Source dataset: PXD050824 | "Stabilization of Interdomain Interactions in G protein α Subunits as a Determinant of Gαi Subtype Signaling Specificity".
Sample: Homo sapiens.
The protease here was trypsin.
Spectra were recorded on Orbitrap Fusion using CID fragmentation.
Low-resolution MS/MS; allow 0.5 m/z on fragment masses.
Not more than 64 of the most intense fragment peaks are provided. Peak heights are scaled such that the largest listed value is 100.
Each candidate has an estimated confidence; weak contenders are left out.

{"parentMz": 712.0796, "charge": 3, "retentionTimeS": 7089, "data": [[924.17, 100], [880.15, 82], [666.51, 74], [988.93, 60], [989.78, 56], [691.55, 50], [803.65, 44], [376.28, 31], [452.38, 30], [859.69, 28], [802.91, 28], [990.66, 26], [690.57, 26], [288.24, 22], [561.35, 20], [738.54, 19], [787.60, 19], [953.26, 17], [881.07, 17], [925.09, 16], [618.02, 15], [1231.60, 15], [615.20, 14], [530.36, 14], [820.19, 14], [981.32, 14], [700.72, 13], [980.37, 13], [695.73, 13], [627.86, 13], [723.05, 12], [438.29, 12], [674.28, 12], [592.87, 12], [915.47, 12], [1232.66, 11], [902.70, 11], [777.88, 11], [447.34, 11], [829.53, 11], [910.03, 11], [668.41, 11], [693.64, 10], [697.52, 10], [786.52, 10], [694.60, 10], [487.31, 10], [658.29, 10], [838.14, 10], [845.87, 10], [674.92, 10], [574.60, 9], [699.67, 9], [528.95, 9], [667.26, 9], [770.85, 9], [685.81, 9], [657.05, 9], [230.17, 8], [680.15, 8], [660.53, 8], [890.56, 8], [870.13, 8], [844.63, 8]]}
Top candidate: [+229.1629]-TQSK[+229.1629]PFSIQELELR (0.99)
Calculated monoisotopic mass: 2133.2199 Da
Error: -1.4 ppm
Intensity explained: 26%
Cleavages seen: 9 of 13
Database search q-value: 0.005
From protein: Nuclear receptor corepressor 2 (NCOR2, Q9Y618)
Residues: 2023-2036
What each peak is:
288.24  y2+
452.38  b4++
530.36  y4+
574.60  b6++
618.02  b7++
738.54  b9++
787.60  y6+
802.91  b10++
859.69  b11++
902.70  y13++
924.17  b12++
1231.60  y10+
1232.66  y10+ M+1